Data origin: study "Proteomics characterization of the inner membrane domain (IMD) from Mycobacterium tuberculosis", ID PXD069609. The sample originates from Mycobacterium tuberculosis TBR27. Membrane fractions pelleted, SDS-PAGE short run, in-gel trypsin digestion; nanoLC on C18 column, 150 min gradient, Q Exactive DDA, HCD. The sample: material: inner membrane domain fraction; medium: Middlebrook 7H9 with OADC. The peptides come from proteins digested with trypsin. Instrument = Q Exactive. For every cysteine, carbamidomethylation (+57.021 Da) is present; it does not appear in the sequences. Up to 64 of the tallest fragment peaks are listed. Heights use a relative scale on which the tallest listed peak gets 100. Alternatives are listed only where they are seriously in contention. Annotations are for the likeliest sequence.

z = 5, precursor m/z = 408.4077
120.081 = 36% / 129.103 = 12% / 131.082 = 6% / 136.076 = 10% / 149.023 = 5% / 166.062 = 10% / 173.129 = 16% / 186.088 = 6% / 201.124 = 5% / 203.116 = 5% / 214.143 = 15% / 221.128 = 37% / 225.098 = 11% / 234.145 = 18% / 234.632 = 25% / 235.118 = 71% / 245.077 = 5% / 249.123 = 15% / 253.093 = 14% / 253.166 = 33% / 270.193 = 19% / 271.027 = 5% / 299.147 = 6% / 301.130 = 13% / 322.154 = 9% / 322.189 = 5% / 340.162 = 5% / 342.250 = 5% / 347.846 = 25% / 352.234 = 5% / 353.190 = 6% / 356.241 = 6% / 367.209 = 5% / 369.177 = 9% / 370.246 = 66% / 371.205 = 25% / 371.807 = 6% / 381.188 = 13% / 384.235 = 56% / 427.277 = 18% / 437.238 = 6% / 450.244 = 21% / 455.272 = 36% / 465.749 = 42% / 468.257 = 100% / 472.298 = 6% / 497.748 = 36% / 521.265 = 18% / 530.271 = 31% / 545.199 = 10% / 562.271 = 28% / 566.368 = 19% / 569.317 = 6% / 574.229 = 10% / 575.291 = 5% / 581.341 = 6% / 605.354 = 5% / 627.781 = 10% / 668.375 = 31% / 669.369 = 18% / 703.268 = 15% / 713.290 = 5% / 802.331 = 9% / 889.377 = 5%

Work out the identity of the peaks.
129.10 [y1-H2O], 136.08 [immonium Y], 234.15 [y2], 234.63 [y4++], 253.17 [b2-NH3], 270.19 [b2], 322.15 [int PHS], 353.19 [y3-H2O], 356.24 [a3], 367.21 [b3-NH3], 371.21 [y3], 384.24 [b3], 427.28 [a4], 450.24 [y4-H2O], 455.27 [b4], 468.26 [y4], 497.75 [y9-NH3++], 545.20 [int YHDE], 569.32 [b5], 581.34 [y5], 627.78 [b11-NH3++], 668.38 [y6], 669.37 [y6 13C]

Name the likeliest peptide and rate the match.
LRNANSAYHDEVSLPHSK
Est. probability: 99%
Alternative assignments: none